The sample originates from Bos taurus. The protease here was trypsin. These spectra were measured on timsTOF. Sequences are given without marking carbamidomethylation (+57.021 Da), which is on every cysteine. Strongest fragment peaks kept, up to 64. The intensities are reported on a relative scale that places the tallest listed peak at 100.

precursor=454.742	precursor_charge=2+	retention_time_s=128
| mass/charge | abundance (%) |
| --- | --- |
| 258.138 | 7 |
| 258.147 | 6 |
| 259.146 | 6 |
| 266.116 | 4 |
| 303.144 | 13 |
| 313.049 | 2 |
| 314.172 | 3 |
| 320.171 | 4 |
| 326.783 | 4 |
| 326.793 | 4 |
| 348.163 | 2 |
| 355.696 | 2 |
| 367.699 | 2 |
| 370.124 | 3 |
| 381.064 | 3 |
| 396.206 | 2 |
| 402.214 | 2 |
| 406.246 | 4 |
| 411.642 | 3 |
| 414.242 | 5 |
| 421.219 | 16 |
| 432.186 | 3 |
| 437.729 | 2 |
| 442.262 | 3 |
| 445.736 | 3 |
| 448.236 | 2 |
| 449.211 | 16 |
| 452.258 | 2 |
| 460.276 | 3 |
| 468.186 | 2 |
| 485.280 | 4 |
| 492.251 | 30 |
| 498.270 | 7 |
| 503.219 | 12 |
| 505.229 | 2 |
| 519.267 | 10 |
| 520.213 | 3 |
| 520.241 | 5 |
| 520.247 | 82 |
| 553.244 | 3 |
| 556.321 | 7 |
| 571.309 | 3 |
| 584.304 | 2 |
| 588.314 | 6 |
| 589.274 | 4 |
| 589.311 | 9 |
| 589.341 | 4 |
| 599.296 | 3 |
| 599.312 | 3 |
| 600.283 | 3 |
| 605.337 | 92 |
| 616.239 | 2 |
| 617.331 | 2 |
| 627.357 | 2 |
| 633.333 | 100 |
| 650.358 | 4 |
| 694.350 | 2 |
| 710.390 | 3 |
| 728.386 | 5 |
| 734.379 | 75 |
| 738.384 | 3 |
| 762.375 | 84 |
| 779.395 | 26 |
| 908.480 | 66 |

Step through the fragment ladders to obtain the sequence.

Precursor m/z = 454.742, charge = 2+, neutral mass = 907.469 Da.

Stepping through the b ions from the N-terminus, beginning from a proton (1.007):
b2 320.171: +319.164 = a gap consistent with R + Y
b3 449.211: +129.040 = E
b4 520.247: +71.036 = A
b5 633.333: +113.086 = L/I
b6 762.375: +129.042 = E
The last b ion falls 128.09 short of MH+ minus water, which corresponds to K

Result: {319.164}EALEK, incomplete where a mass is shown. Mass does not tell L from I, so L stands for either.

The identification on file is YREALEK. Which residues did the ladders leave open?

The gap of 319.164 is YR, calculated 319.164.
Its calculated mass is 907.476 Da, and the precursor gives 907.469.

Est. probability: 99%
Interpreted peaks:
258.15: y_2-H2O
303.14: b_2-NH3
314.17: internal-EAL
320.17: b_2
421.22: a_3
432.19: b_3-NH3
442.26: y_4-H2O
445.74: precursor-H2O++
449.21: b_3
460.28: y_4
492.25: a_4
503.22: b_4-NH3
520.25: b_4
571.31: y_5-H2O
589.31: y_5
605.34: a_5
633.33: b_5
728.39: y_6-NH3
734.38: a_6
762.38: b_6
908.48: precursor